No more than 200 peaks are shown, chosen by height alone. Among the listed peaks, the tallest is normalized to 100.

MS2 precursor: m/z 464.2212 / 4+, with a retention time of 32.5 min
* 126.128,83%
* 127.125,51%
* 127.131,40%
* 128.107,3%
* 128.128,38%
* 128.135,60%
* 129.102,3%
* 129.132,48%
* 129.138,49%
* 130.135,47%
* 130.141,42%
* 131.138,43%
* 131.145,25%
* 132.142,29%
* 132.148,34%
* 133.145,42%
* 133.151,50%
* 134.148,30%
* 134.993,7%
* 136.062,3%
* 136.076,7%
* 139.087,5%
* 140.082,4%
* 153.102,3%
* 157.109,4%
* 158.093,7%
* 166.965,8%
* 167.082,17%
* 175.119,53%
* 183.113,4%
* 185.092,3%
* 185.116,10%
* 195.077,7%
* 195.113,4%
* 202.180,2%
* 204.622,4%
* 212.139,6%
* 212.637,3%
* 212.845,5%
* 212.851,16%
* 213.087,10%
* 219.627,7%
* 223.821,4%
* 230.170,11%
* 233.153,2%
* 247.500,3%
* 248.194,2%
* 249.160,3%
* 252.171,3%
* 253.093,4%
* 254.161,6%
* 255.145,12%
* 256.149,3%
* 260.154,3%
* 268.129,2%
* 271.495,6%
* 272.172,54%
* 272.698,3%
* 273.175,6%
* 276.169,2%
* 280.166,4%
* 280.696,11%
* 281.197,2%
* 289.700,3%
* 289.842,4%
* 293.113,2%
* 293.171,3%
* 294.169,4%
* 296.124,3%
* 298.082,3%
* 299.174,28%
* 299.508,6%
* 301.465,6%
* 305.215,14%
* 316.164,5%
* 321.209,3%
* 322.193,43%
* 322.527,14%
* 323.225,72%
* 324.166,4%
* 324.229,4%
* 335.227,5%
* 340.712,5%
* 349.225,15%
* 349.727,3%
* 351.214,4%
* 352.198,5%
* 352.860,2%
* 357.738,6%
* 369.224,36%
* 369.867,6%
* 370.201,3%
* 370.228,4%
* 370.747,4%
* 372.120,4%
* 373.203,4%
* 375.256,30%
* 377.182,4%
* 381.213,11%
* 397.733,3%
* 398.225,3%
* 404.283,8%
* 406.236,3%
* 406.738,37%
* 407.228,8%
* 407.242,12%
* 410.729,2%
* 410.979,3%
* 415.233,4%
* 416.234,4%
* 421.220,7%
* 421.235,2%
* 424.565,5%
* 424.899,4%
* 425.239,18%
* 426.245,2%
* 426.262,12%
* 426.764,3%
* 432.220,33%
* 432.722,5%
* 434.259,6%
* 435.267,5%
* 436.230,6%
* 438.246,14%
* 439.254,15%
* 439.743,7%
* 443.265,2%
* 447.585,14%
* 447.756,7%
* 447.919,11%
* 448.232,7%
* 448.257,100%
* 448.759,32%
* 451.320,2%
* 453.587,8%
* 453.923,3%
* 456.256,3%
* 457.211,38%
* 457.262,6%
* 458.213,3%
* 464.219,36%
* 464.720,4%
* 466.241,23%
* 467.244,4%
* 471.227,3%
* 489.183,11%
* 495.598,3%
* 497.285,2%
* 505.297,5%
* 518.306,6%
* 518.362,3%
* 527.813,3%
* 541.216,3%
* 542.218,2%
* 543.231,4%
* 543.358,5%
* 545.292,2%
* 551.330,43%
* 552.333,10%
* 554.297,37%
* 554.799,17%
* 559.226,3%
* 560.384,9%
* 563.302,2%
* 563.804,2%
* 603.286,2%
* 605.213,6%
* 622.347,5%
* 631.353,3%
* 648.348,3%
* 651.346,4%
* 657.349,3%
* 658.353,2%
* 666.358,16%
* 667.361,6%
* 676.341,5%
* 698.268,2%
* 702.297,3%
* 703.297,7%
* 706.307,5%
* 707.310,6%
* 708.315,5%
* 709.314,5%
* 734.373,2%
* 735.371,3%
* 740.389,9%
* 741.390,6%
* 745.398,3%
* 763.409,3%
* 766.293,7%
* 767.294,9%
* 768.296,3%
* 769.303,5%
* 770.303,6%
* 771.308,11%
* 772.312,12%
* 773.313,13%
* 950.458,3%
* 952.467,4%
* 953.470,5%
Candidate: (+304.21)-VRHDT(+79.97)PDLS(+79.97)PPR
Estimated probability: 99%
Theoretical neutral mass: 1852.8559 Da; Precursor mass error: -0.1 ppm; Bonds covered: 8 of 11; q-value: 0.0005; Observed mass: 1852.856 Da; Order taken from the database: T5-D7, L8-S9
Explained peaks:
b5-H3PO4++ 448.257
reporter ion 126.128
reporter ion 128.135
y2 272.172
y1 175.119
reporter ion 127.125
reporter ion 133.151
reporter ion 129.138
reporter ion 129.132
reporter ion 130.135
y5-H3PO4 551.330
reporter ion 131.138
reporter ion 130.141
reporter ion 133.145
reporter ion 127.131
reporter ion 128.128
b7-H3PO4++ 554.297
b4++ 406.738
p++++ 464.219
y3 369.224
reporter ion 132.148
b5-H3PO4++ isotope 448.759
reporter ion 134.148
reporter ion 132.142
reporter ion 131.145
b7-H3PO4++ isotope 554.799
y6-H3PO4 666.358
b3++ 349.225
whole tag 305.215
y4-H3PO4 438.246
b4++ isotope 407.242
y2-NH3 255.145
b2++ 280.696
y3++ 185.116
y5-H3PO4 isotope 552.333
b2 560.384
b1 404.283
y1-NH3 158.093
y4-H3PO4++ 219.627
y2 isotope 273.175
b4+++ 271.495
y6-H3PO4 isotope 667.361
y2-H2O 254.161
y3-NH3 352.198
b3-NH3++ 340.712
b2-NH3 543.358
y3-H2O 351.214
y1-H2O 157.109
y3 isotope 370.228
b4-NH3++ 398.225
b4-H2O++ 397.733
b3++ isotope 349.727
y7-H3PO4 763.409
y2-NH3 isotope 256.149
b7++ 603.286
b2++ isotope 281.197
y5-H3PO4++ 276.169
b3+++ 233.153

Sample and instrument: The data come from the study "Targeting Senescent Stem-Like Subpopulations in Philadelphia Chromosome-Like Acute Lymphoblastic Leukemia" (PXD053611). The sample comes from Mus musculus. Recorded for this sample: run type: fraction series; material: leukemia cells from xenograft; health: CRLF2-rearranged Ph-like B-cell acute lymphoblastic leukemia; treatment: ruxolitinib in vivo; extract: TiO2 phosphopeptide enrichment; mixed channels: ruxolitinib 0, 3, 7, 28, 56 days in two xenograft models; fraction: 2. The digesting enzyme was trypsin. The instrument was Q Exactive HF, and the fragmentation method was HCD.